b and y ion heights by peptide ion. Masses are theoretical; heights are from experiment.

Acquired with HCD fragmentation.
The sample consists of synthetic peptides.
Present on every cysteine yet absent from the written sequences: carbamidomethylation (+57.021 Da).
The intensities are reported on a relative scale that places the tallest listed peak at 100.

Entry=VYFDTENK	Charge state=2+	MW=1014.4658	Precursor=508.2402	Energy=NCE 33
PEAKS
    753.341 [100] = y6
    261.156 [38] = y2
    916.405 [37] = y7
    491.246 [34] = y4
    606.273 [31] = y5
    263.139 [21] = b2
    390.198 [7] = y3
    147.113 [6] = y1
    458.706 [1] = y7²⁺
    377.174 [1] = y6²⁺
    410.207 [1] = b3

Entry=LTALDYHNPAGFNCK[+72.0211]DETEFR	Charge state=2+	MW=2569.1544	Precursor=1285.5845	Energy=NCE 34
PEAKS
    928.452 [100] = b8
    681.320 [91] = y5
    322.187 [69] = y2
    814.409 [64] = b7
    175.119 [54] = y1
    514.287 [29] = b5
    552.278 [29] = y4
    1474.627 [27] = y11
    286.176 [21] = b3
    677.350 [21] = b6
    796.347 [18] = y6
    215.139 [16] = b2

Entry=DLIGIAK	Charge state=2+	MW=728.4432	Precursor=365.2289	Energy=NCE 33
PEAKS
    218.150 [100] = y2
    388.255 [74] = y4
    501.340 [51] = y5
    147.113 [44] = y1
    229.118 [27] = b2
    331.234 [11] = y3
    342.202 [1] = b3
    614.424 [1] = y6

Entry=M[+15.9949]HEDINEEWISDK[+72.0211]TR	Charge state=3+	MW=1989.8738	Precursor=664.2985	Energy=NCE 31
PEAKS
    678.342 [100] = y5
    791.426 [68] = y6
    175.119 [49] = y1
    1014.383 [44] = b8
    285.102 [24] = b2
    476.283 [23] = y3
    756.298 [23] = b6
    591.310 [20] = y4
    642.255 [19] = b5
    977.505 [17] = y7
    885.341 [15] = b7
    443.174 [14] = b7²⁺
    276.167 [13] = y2
    1200.463 [12] = b9
    600.735 [11] = b9²⁺
    529.171 [8] = b4
    396.217 [7] = y6²⁺
    321.631 [6] = b5²⁺
    507.695 [4] = b8²⁺
    414.144 [4] = b3
    339.674 [3] = y5²⁺
    296.158 [3] = y4²⁺
    922.427 [2] = y14²⁺
    618.299 [2] = y9²⁺
    758.306 [2] = b12²⁺
    1106.548 [2] = y8

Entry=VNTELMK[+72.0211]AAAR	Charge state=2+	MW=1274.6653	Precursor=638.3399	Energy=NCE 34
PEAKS
    832.471 [100] = y7
    719.387 [98] = y6
    1062.561 [86] = y9
    961.514 [54] = y8
    588.346 [52] = y5
    388.230 [39] = y4
    214.119 [38] = b2
    175.119 [20] = y1
    317.193 [17] = y3
    1176.604 [15] = y10
    315.166 [13] = b3
    246.156 [12] = y2
    557.293 [7] = b5
    360.197 [4] = y6²⁺
    444.209 [4] = b4
    416.739 [4] = y7²⁺
    294.677 [1] = y5²⁺
    531.784 [1] = y9²⁺

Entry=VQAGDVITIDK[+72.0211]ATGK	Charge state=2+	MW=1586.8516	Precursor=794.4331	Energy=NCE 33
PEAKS
    228.134 [100] = b2
    905.494 [89] = y8
    1360.732 [85] = y13
    1018.578 [79] = y9
    1289.695 [41] = y12
    691.362 [40] = y6
    576.335 [36] = y5
    147.113 [27] = y1
    804.446 [25] = y7
    299.171 [24] = b3
    1117.646 [23] = y10
    376.219 [18] = y4
    471.220 [18] = b5
    305.182 [18] = y3
    1232.673 [13] = y11
    204.134 [10] = y2
    570.288 [9] = b6
    683.372 [4] = b7
    356.193 [4] = b4

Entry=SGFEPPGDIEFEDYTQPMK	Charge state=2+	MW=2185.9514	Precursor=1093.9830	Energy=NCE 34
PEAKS
    883.901 [100] = y15²⁺
    375.206 [93] = y3
    147.113 [40] = y1
    292.129 [21] = b3
    1766.794 [17] = y15
    1158.514 [14] = y9

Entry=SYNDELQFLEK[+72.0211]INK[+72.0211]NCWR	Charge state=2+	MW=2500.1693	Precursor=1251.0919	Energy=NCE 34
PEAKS
    175.119 [100] = y1
    480.173 [77] = b4
    251.103 [75] = b2
    361.198 [62] = y2
    609.215 [42] = b5
    722.299 [42] = b6
    365.146 [29] = b3
    997.426 [18] = b8
    850.358 [15] = b7

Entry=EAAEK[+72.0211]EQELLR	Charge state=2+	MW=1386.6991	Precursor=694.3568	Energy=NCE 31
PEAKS
    175.119 [100] = y1
    787.431 [75] = y6
    201.087 [65] = b2
    987.547 [50] = y7
    494.277 [36] = y7²⁺
    658.388 [35] = y5
    288.203 [31] = y2
    401.287 [27] = y3
    494.217 [23] = b8²⁺
    1116.589 [19] = y8
    401.167 [17] = b4
    1187.627 [15] = y9
    272.124 [14] = b3
    858.384 [12] = b7
    629.836 [12] = y10²⁺
    530.330 [5] = y4
    607.301 [2] = b10²⁺
    601.283 [2] = b5

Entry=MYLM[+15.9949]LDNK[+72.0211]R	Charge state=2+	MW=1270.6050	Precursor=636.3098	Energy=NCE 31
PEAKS
    717.389 [100] = y5
    604.305 [93] = y4
    295.111 [80] = b2
    977.508 [66] = y7
    489.278 [52] = y3
    864.424 [51] = y6
    175.119 [50] = y1
    408.195 [29] = b3
    432.716 [15] = y6²⁺
    375.235 [13] = y2
    1140.572 [10] = y8
    555.231 [7] = b4
    359.198 [7] = y5²⁺
    897.384 [1] = b7
    570.790 [1] = y8²⁺
    549.254 [1] = b8²⁺